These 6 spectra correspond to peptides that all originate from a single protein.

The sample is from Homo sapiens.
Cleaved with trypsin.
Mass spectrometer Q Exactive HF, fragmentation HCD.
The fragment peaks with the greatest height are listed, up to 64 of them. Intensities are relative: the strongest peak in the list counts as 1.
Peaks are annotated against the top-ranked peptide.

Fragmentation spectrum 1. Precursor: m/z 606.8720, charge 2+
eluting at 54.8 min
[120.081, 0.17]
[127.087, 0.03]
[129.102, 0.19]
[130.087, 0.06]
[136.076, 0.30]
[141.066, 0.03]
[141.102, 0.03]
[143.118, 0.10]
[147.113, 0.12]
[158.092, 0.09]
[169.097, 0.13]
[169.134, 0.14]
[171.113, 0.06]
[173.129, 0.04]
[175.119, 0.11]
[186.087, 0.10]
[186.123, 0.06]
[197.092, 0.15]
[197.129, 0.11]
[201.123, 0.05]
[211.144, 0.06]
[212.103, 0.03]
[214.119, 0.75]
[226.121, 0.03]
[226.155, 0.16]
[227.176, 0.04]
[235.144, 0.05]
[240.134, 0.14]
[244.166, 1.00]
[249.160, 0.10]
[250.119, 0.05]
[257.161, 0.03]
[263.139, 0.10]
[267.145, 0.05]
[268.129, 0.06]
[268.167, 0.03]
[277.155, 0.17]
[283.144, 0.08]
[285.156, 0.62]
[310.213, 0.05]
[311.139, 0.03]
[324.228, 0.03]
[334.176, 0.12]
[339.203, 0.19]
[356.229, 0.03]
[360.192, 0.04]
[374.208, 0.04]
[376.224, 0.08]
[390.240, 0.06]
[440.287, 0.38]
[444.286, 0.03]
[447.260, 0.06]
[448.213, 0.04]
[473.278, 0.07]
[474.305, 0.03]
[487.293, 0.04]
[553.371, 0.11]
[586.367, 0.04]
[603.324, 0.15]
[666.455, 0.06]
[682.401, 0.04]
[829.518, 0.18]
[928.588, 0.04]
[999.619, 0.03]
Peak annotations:
y1-18 129.102
y1-17 130.087
imm(Y) 136.076
internal-AV-28 143.118
y1 147.113
internal-NA-28 158.092
internal-PV-28 169.134
internal-AV 171.113
internal-NA 186.087
a2 186.123
b2-17 197.092
internal-PV 197.129
internal-LP 211.144
b2 214.119
y2-18 226.155
internal-LL 227.176
internal-VY-28 235.144
y2 244.166
internal-YL-28 249.160
a3 257.161
internal-VY 263.139
b3-18 267.145
b3-17 268.129
internal-YL 277.155
b3 285.156
internal-LPV 310.213
internal-LLP 324.228
internal-AVY 334.176
internal-VYL 376.224
internal-YLL 390.240
y4 440.287
internal-AVYL 447.260
internal-YLLP 487.293
y5 553.371
y6 666.455
y7 829.518
y8 928.588
y9 999.619
Interpretation: VNAVYLLPVPK
ID confidence: 0.99

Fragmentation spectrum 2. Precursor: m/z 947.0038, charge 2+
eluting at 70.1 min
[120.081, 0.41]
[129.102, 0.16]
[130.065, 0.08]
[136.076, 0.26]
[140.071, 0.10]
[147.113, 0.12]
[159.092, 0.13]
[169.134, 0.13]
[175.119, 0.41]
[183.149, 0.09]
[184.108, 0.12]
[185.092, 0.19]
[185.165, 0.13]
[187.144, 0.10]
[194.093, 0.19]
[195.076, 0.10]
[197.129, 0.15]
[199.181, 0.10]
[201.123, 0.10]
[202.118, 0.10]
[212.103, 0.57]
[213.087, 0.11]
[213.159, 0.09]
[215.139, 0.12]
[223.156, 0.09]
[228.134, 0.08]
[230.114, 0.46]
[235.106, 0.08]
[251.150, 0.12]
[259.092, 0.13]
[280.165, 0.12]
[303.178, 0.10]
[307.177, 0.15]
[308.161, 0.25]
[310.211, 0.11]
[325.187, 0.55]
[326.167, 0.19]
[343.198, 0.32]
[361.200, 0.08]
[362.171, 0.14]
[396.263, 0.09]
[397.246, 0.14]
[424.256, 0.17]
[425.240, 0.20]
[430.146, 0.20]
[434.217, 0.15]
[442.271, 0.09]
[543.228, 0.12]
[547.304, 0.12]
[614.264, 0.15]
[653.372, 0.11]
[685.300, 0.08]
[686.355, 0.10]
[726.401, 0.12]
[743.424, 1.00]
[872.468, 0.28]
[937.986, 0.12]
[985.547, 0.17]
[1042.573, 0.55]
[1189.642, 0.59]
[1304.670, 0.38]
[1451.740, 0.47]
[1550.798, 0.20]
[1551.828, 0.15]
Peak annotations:
imm(F) 120.081
internal-PV-28 169.134
y1 175.119
internal-IV-28 185.165
internal-TI-28 187.144
internal-PV 197.129
a2 202.118
b2-18 212.103
b2-17 213.087
internal-IV 213.159
internal-TI 215.139
b2 230.114
y2 303.178
internal-PVL 310.211
b3-18 325.187
b3 343.198
internal-VFD 362.171
b4-18 424.256
b4-17 425.240
y3 434.217
b4 442.271
y4 547.304
b6-18 686.355
y6-17 726.401
y6 743.424
y7 872.468
y8 985.547
y9 1042.573
y10 1189.642
y11 1304.670
y12 1451.740
y13 1550.798
Interpretation: QTIVFDFGLEPVLMQR
ID confidence: 0.99

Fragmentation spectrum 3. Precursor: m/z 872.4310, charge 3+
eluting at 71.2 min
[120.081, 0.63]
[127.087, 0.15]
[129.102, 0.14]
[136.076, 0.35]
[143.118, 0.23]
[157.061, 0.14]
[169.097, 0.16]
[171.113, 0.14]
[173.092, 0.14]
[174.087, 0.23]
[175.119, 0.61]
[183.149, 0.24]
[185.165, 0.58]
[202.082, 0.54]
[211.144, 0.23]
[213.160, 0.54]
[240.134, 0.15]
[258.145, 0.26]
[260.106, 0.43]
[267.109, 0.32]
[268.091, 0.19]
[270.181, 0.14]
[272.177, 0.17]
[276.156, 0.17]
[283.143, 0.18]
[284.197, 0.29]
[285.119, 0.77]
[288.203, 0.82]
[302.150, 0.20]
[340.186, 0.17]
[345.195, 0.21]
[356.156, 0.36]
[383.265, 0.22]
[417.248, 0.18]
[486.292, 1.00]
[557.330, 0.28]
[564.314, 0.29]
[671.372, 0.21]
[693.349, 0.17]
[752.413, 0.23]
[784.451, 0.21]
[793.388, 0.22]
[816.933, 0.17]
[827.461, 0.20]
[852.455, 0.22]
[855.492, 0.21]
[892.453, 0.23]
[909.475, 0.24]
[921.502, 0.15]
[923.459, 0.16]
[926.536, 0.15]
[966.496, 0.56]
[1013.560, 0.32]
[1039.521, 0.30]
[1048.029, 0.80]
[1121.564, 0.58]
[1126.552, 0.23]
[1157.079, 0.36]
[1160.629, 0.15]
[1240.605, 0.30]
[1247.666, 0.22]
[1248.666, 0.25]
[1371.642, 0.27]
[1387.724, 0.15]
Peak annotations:
imm(F) 120.081
imm(Y) 136.076
internal-TA 173.092
a2 174.087
y1 175.119
b2 202.082
b3-18 285.119
y2 288.203
b4-18 356.156
y3 417.248
y12^2+ 752.413
y13^2+ 816.933
y14^2+ 852.455
y15^2+ 909.475
y16^2+ 966.496
y17-17^2+ 1039.521
y17^2+ 1048.029
y18^2+ 1121.564
y19^2+ 1157.079
y11-17 1387.724
Interpretation: NSTAFYNNAEVFEVVERVEELR
ID confidence: 0.99
Looks chimeric with: LVLGLSFSAALNAPIEK, charge 2, m/z 872.01; its peaks: b2 213.160, y2 276.156, b4 383.265, y4 486.292, y5 557.330, y6 671.372, y8 855.492, y9 926.536, y10 1013.560, y11 1160.629, y12 1247.666

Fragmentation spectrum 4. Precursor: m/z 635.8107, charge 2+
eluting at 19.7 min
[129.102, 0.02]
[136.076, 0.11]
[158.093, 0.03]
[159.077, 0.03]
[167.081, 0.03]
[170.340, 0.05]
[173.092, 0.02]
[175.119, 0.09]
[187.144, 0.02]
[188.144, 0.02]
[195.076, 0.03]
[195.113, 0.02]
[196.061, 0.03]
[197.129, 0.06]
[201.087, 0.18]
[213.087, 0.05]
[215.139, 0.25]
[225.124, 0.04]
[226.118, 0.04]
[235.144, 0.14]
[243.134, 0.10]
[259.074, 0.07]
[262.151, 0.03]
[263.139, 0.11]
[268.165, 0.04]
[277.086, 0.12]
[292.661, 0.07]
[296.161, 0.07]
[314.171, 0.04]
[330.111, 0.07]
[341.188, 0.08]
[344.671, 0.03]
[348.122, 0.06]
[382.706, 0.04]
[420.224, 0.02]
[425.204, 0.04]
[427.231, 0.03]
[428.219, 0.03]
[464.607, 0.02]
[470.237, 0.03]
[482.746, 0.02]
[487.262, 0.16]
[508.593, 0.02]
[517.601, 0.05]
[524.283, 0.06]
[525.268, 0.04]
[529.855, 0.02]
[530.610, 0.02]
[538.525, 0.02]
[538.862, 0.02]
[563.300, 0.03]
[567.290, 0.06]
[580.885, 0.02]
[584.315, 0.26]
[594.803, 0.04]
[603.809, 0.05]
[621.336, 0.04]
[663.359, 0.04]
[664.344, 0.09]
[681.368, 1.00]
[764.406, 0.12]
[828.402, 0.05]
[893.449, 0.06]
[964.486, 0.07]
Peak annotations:
y1-17 158.093
internal-AE-28 173.092
y1 175.119
internal-PP 195.113
internal-AE 201.087
a2 215.139
b2-18 225.124
internal-PQ 226.118
b2 243.134
internal-EM[+15.9949]-18 259.074
y2 262.151
internal-EM[+15.9949] 277.086
y5^2+ 292.661
b3-18 296.161
b3 314.171
internal-AEM[+15.9949]-18 330.111
y6^2+ 341.188
internal-AEM[+15.9949] 348.122
internal-PPPQ 420.224
b4-18 425.204
y4-17 470.237
y4 487.262
y5-17 567.290
y5 584.315
precursor-64^2+ 603.809
y6-18 663.359
y6-17 664.344
y6 681.368
y7-64 764.406
y7 828.402
y8-64 893.449
y9-64 964.486
Interpretation: ELAEM[+15.9949]PPPQSR
ID confidence: 0.99

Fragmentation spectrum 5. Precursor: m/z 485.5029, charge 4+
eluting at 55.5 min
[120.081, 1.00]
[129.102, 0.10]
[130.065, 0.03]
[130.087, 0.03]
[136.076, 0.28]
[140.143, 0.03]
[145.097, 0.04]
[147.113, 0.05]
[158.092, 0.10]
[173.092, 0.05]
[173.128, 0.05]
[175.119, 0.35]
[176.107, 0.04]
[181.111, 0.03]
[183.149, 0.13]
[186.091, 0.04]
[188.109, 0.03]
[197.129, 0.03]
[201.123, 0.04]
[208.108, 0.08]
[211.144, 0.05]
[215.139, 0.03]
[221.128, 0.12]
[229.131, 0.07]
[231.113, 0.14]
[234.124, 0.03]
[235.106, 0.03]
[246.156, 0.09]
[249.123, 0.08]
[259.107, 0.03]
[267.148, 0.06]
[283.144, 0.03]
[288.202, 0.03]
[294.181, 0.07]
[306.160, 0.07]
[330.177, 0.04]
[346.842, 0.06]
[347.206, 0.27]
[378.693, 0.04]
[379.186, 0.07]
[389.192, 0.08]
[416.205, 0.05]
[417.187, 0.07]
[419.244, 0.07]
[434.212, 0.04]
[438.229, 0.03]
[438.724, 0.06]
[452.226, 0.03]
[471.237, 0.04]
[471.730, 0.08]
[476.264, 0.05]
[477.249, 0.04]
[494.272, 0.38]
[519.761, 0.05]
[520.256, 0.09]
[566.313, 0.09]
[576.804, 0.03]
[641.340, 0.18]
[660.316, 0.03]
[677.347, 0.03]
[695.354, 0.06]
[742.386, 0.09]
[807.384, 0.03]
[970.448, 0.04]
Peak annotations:
imm(F) 120.081
imm(Y) 136.076
internal-TA-28 145.097
y1-17 158.092
internal-TA 173.092
y1 175.119
internal-PL-28 183.149
b5^3+ 188.109
internal-LT-18 197.129
b2-18 208.108
internal-PL 211.144
internal-LT 215.139
internal-TF-28 221.128
y2-17 229.131
internal-TF-18 231.113
y2 246.156
internal-TF 249.123
y3-17 330.177
y3 347.206
b4-18 416.205
b4-17 417.187
b4 434.212
internal-AHKD 452.226
y4-18 476.264
y4-17 477.249
y4 494.272
y5 641.340
b6-17 660.316
b6 677.347
y6 742.386
b7-17 807.384
b8-17 970.448
Interpretation: QPAHKDFYPLTFFTAR
ID confidence: 0.99

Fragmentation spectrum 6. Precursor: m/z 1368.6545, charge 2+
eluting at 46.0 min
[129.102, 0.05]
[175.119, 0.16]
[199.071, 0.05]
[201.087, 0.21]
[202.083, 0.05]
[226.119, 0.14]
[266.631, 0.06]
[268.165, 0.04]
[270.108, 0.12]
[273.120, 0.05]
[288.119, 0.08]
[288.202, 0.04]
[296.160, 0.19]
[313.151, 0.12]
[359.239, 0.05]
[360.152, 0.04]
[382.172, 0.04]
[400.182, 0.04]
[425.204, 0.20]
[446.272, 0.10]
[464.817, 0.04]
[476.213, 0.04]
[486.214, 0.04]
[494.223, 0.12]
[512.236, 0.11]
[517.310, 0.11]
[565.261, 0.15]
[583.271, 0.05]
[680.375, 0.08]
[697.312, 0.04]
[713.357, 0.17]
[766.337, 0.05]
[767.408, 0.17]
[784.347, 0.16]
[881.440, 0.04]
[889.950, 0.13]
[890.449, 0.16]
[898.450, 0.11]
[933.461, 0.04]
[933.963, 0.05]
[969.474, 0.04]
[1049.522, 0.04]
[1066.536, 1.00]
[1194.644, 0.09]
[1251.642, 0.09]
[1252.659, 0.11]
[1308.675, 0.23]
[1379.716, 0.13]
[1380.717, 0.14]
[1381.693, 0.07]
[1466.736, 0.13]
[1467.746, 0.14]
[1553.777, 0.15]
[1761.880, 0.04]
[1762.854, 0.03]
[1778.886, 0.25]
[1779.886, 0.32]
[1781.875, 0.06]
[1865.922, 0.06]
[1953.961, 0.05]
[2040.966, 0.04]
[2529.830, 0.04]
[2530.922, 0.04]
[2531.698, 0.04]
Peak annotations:
y1 175.119
internal-AE 201.087
internal-NS 202.083
internal-PQ 226.119
a3 268.165
internal-AES-18 270.108
internal-SAN 273.120
internal-AES 288.119
y2 288.202
b3 296.160
internal-SPQ 313.151
y3 359.239
internal-SANS 360.152
internal-SSPQ 400.182
b4 425.204
y4 446.272
b5-18 494.223
b5 512.236
y5 517.310
b6-18 565.261
b6 583.271
y6 680.375
b7 697.312
b8-18 766.337
y7 767.408
b8 784.347
y18-17^2+ 881.440
y18^2+ 889.950
y18^2+ 13C 890.449
y8 898.450
y19^2+ 933.461
y19^2+ 13C 933.963
y9 969.474
y10-17 1049.522
y10 1066.536
y11 1194.644
y12 1251.642
y13 1308.675
y14 1379.716
y14 13C 1380.717
y15 1466.736
y15 13C 1467.746
y16 1553.777
y18-17 1761.880
y18 1778.886
y18 13C 1779.886
y19 1865.922
Interpretation: [-17.0265]-QIAESANSSSPQSSAGGKPAMSYASALR
ID confidence: 0.99

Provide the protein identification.
Probable helicase with zinc finger domain (HELZ, P42694).